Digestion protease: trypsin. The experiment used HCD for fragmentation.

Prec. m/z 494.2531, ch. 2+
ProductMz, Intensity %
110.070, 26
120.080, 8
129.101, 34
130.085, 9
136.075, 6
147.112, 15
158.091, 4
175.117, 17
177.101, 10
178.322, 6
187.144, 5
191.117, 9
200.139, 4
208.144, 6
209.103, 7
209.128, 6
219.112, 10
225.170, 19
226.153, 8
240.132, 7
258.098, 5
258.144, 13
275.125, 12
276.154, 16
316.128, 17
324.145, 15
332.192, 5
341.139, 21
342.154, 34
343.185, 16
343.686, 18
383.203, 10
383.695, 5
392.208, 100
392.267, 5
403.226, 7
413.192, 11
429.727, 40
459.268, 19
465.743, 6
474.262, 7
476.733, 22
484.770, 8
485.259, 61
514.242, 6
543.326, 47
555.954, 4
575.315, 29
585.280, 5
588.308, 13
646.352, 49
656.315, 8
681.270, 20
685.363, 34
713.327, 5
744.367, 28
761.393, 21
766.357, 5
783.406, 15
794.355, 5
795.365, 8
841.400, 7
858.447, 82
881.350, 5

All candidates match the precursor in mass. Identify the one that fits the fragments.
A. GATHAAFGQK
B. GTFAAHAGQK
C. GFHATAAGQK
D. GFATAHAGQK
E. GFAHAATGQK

Choice C (GFHATAAGQK). Counting the matched b and y ions gives 6 for A, 8 for B, 16 for C, 10 for D and 10 for E.

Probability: 99%
Peak assignments: {"147.11": "y1 +K", "332.19": "y3 +GQ", "403.23": "y4 +A", "474.26": "y5 +A", "575.32": "y6 +T", "646.35": "y7 +A", "783.41": "y8 +H", "392.21": "y8++", "465.74": "y9++ +F", "342.15": "b3 +GFH", "413.19": "b4 +A", "514.24": "b5 +T", "585.28": "b6 +A", "656.32": "b7 +A", "713.33": "b8 +G", "841.40": "b9 +Q", "129.10": "y1-H2O", "130.09": "y1-NH3", "258.14": "y2-NH3", "383.20": "y8-H2O++", "383.70": "y8-NH3++", "324.15": "b3-H2O", "177.10": "a2", "110.07": "Imm-H", "120.08": "Imm-F"}